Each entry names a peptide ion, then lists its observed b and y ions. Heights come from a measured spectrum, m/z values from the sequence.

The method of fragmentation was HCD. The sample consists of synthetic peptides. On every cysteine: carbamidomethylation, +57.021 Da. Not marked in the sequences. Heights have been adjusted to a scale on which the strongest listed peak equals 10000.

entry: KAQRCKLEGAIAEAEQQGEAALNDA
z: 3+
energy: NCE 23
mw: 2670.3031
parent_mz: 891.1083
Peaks
205.08 (1715) [y2]
319.12 (5073) [y3]
432.21 (2822) [y4]
507.78 (1234) [b8^2+]
571.81 (1266) [b10^2+]
574.28 (1606) [y6]
628.35 (5698) [b11^2+]
663.87 (3130) [b12^2+]
728.39 (2109) [b13^2+]
763.91 (1984) [b14^2+]
828.43 (2651) [b15^2+]
892.46 (4604) [b16^2+]
956.49 (3850) [b17^2+]
1049.52 (5405) [b19^2+]
1085.04 (6030) [b20^2+]
1120.56 (10000) [b21^2+]
1177.10 (8735) [b22^2+]
1234.12 (1442) [b23^2+]

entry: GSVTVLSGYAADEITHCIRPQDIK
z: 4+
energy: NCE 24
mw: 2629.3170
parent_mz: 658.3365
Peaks
145.06 (618) [b2]
147.11 (677) [y1]
244.13 (731) [b3]
260.20 (4631) [y2]
345.18 (1761) [b4]
444.25 (982) [b5]
557.33 (353) [b6]
565.95 (288) [y14^3+]
583.81 (133) [y9^2+]
589.63 (393) [y15^3+]
600.34 (95) [y5]
634.33 (724) [y10^2+]
643.99 (666) [y16^3+]
662.99 (2581) [y17^3+]
690.87 (507) [y11^2+]
692.01 (5542) [y18^3+]
729.70 (10000) [y19^3+]
755.40 (771) [y12^2+]
762.72 (3486) [y20^3+]
791.05 (323) [b22^3+]
796.41 (4543) [y21^3+]
812.91 (1416) [y13^2+]
829.43 (573) [y22^3+]
848.43 (2422) [y14^2+]
883.95 (2974) [y15^2+]
965.48 (1672) [y16^2+]
993.99 (2148) [y17^2+]
1037.50 (5176) [y18^2+]
1064.53 (387) [b20^2+]
1094.05 (2710) [y19^2+]
1121.55 (210) [b12]
1143.58 (118) [y20^2+]

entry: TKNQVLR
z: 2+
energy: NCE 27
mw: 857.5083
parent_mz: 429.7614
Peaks
175.12 (872) [y1]
230.15 (1890) [b2]
288.20 (485) [y2]
344.19 (405) [b3]
379.24 (1764) [y6^2+]
387.27 (665) [y3]
472.25 (54) [b4]
515.33 (1543) [y4]
571.32 (77) [b5]
629.37 (10000) [y5]
684.40 (157) [b6]
757.47 (167) [y6]

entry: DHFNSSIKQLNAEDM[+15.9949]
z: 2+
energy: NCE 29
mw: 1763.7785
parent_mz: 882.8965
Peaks
166.05 (2952) [y1]
253.09 (10000) [b2]
281.08 (5498) [y2]
400.16 (4431) [b3]
410.12 (1235) [y3]
481.16 (1338) [y4]
514.20 (1346) [b4]
595.20 (1204) [y5]
601.24 (1171) [b5]
678.34 (1744) [b12^2+]
708.29 (1040) [y6]
742.86 (1520) [b13^2+]
800.37 (4712) [b14^2+]
801.35 (2886) [b7]
929.45 (1383) [b8]
964.44 (2299) [y8]
1170.59 (1608) [b10]

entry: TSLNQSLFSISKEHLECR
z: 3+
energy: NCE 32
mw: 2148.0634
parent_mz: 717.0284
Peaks
175.12 (3933) [y1]
189.09 (3748) [b2]
335.15 (2937) [y2]
416.21 (973) [b4]
464.19 (1580) [y3]
486.24 (788) [y7^2+]
529.76 (2405) [y8^2+]
544.27 (1140) [b5]
577.28 (2343) [y4]
586.30 (1149) [y9^2+]
629.81 (4485) [y10^2+]
703.35 (7051) [y11^2+]
714.34 (4272) [y5]
759.89 (4839) [y12^2+]
803.41 (10000) [y13^2+]
843.38 (3853) [y6]
867.44 (2815) [y14^2+]
924.46 (6450) [y15^2+]
971.47 (2479) [y7]
981.00 (1318) [y16^2+]
1024.52 (711) [y17^2+]
1058.50 (5166) [y8]
1171.59 (1310) [y9]
1258.62 (2786) [y10]
1405.69 (1779) [y11]
1518.77 (774) [y12]

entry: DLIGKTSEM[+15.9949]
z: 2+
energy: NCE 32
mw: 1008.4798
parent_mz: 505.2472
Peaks
166.05 (2302) [y1]
229.12 (4604) [b2]
295.10 (523) [y2]
342.20 (275) [b3]
382.13 (628) [y3]
391.19 (424) [y7^2+]
399.22 (89) [b4]
483.18 (1327) [y4]
611.27 (881) [y5]
628.37 (141) [b6]
668.29 (10000) [y6]
781.38 (5908) [y7]
844.44 (118) [b8]

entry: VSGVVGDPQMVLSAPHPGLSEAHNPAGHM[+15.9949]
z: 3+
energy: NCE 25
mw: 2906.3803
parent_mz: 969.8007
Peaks
187.11 (118) [b2]
244.13 (278) [b3]
343.20 (921) [b4]
442.27 (578) [b5]
614.31 (708) [b7]
667.30 (97) [y13^2+]
784.36 (286) [y15^2+]
819.88 (132) [y16^2+]
863.39 (464) [y17^2+]
919.93 (501) [y18^2+]
969.47 (10000) [y19^2+]
970.47 (1743) [b10]
1034.99 (343) [y20^2+]
1147.54 (3032) [y22^2+]
1205.06 (575) [y23^2+]
1233.57 (2299) [y24^2+]
1283.10 (1400) [y25^2+]

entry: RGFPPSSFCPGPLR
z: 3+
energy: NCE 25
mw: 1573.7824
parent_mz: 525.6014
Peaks
175.12 (464) [y1]
229.63 (172) [b4^2+]
270.17 (1764) [y5^2+]
278.16 (95) [b5^2+]
321.67 (117) [b6^2+]
350.18 (935) [y6^2+]
361.20 (898) [b3]
385.26 (312) [y3]
438.72 (156) [b8^2+]
442.28 (497) [y4]
458.25 (155) [b4]
518.74 (643) [b9^2+]
539.33 (10000) [y5]
642.34 (754) [b6]
681.34 (147) [y12^2+]
699.36 (1973) [y6]
729.37 (2090) [b7]
846.43 (207) [y7]
876.44 (2401) [b8]
933.46 (189) [y8]
1036.47 (492) [b9]

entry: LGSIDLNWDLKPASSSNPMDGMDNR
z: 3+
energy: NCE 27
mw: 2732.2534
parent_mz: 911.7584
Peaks
171.11 (936) [b2]
175.12 (1199) [y1]
258.14 (2610) [b3]
289.16 (3223) [y2]
371.23 (1108) [b4]
404.19 (792) [y3]
468.19 (4998) [y8^2+]
486.26 (2642) [b5]
592.25 (5786) [y5]
599.34 (972) [b6]
707.28 (2783) [y6]
713.38 (790) [b7]
739.80 (4792) [y14^2+]
803.85 (2708) [y15^2+]
838.32 (1189) [y7]
860.39 (2402) [y16^2+]
899.46 (2139) [b8]
899.95 (1110) [b17^2+]
917.91 (3018) [y17^2+]
935.37 (10000) [y8]
1010.95 (2974) [y18^2+]
1014.49 (1159) [b9]
1049.41 (830) [y9]
1067.97 (6309) [y19^2+]
1071.51 (859) [b20^2+]
1124.51 (3398) [y20^2+]
1127.57 (1539) [b10]
1136.45 (968) [y10]
1182.02 (7451) [y21^2+]
1223.48 (962) [y11]
1238.57 (2192) [y22^2+]
1255.67 (833) [b11]
1282.08 (1025) [y23^2+]
1310.59 (3467) [y24^2+]
1478.60 (5347) [y14]
1798.90 (1125) [b17]

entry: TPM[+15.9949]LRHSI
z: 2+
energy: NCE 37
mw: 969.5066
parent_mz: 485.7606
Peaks
110.07 (2262) [imm(H)]
132.10 (1765) [y1]
199.11 (1938) [b2]
219.13 (4761) [y2]
356.19 (2603) [y3]
376.70 (1089) [b6^2+]
386.71 (1160) [y6^2+]
420.21 (519) [b7^2+]
435.24 (10000) [y7^2+]
512.29 (4170) [y4]
615.33 (1415) [b5]
625.38 (8101) [y5]
772.41 (5239) [y6]
869.47 (960) [y7]

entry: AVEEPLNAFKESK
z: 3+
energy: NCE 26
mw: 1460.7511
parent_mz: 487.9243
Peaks
147.11 (201) [y1]
171.11 (2817) [b2]
234.14 (1069) [y2]
300.16 (415) [b3]
363.19 (115) [y3]
412.22 (295) [y7^2+]
429.20 (99) [b4]
468.76 (279) [y8^2+]
491.28 (223) [y4]
517.29 (10000) [y9^2+]
581.81 (1403) [y10^2+]
639.33 (89) [b6]
646.33 (9048) [y11^2+]
695.86 (551) [y12^2+]
709.39 (506) [y6]
823.43 (1138) [y7]
936.51 (315) [y8]
1033.57 (1625) [y9]